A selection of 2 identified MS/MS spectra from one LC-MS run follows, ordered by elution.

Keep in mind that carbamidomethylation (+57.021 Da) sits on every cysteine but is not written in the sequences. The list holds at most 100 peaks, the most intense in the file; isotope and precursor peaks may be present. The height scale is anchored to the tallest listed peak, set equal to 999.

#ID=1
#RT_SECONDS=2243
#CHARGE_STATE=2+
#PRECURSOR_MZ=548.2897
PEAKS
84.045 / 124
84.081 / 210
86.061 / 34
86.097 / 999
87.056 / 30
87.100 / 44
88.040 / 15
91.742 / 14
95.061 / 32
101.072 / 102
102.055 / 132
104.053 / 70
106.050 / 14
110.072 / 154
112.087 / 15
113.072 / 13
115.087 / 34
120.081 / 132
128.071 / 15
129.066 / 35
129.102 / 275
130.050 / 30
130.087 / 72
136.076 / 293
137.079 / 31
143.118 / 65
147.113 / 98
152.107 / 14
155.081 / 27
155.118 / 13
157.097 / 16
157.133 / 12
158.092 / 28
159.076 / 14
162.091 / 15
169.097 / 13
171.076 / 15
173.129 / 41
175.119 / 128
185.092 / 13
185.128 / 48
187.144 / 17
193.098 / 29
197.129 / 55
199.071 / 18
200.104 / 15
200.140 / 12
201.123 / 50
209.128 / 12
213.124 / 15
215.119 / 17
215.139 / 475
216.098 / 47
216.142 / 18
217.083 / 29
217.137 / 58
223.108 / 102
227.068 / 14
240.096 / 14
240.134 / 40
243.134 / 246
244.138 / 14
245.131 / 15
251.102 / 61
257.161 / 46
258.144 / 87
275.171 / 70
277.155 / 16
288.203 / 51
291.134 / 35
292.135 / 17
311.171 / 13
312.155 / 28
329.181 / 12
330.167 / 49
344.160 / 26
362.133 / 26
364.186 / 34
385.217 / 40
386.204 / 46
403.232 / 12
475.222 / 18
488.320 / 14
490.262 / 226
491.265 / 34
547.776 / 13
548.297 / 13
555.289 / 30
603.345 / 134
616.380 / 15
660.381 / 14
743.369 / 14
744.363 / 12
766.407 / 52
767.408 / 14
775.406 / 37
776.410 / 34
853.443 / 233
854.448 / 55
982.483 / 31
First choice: LESYISQQK 0.99
Annotation:
y1 147.113
y2 275.171
y3 403.232
y4 490.262
y5 603.345
y6 766.407
y7 853.443
y8 982.483
b2 243.134
b3 330.167
y1-18 129.102
y1-17 130.087
y2-18 257.161
y2-17 258.144
y3-18 385.217
y3-17 386.204
b3-18 312.155
b4-18 475.222
a2 215.139
int. IS-28 173.129
int. ES-18 199.071
int. IS 201.123
int. SQ 216.098
int. ES 217.083
int. SY-28 223.108
int. SY 251.102
int. YI 277.155
int. ISQ-18 311.171
int. ISQ 329.181
int. SYI 364.186
imm. E-18 84.045
imm. K-17 84.081
imm. L/I 86.097
imm. Q 101.072
imm. E 102.055
imm. Y 136.076
imm. L/I M+1 87.100
imm. Y M+1 137.079
a2 M+1 216.142
b2 M+1 244.138
y4 M+1 491.265
y6 M+1 767.408
y7 M+1 854.448

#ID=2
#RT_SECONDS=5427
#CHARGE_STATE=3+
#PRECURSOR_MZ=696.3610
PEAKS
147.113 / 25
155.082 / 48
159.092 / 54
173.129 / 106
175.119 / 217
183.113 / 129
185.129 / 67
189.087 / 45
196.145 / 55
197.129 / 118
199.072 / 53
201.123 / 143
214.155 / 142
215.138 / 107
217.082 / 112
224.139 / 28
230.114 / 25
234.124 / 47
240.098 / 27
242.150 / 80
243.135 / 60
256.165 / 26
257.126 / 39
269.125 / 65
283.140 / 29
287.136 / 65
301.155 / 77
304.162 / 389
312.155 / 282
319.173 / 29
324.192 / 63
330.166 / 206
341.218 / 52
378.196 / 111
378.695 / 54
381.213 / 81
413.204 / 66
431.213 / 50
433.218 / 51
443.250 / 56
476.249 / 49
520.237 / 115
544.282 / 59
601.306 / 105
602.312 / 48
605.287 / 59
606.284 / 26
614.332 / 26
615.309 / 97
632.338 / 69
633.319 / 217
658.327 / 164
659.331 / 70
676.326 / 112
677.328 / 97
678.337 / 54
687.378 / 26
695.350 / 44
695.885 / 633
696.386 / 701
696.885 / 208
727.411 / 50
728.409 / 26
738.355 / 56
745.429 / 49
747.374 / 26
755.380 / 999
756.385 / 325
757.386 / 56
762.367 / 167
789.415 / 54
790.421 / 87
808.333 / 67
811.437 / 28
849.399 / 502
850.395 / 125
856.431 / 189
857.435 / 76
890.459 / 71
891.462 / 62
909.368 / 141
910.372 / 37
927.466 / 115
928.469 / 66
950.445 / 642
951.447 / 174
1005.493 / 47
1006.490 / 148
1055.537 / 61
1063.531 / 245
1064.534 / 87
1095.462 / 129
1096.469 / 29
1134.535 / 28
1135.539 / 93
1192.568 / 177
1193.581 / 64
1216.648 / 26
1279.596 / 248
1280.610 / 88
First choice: QIVGYAIGTQQATPGPANSGR at M+1 0.90
Annotation:
y1 175.119
y3 319.173
y4 433.218
y6 601.306
y6(2+) 301.155
y7 658.327
y8 755.380
y8(2+) 378.196
y9 856.431
y10 927.466
y11 1055.537
b2 242.150
b3 341.218
b6 632.338
b7 745.429
y8-17 738.355
b2-18 224.139
b3-17 324.192
b4-17 381.213
b5-17 544.282
b6-18 614.332
b6-17 615.309
b7-18 727.411
a2 214.155
int. GTQ-18 269.125
int. PAN 283.140
int. GTQ 287.136
y8(2+) M+1 378.695
y6 M+1 602.312
y7 M+1 659.331
b7-18 M+1 728.409
y8 M+1 756.385
y8 M+2 757.386
y9 M+1 857.435
y10 M+1 928.469

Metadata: Sample organism: Homo sapiens. Sample details: material: colon mucosa biopsy; clinical group: rheumatoid arthritis, gastrointestinal healthy; method: label-free LC-MS/MS, Q Exactive Plus, positive DDA. Digestion: trypsin. Which fragmentation method? HCD.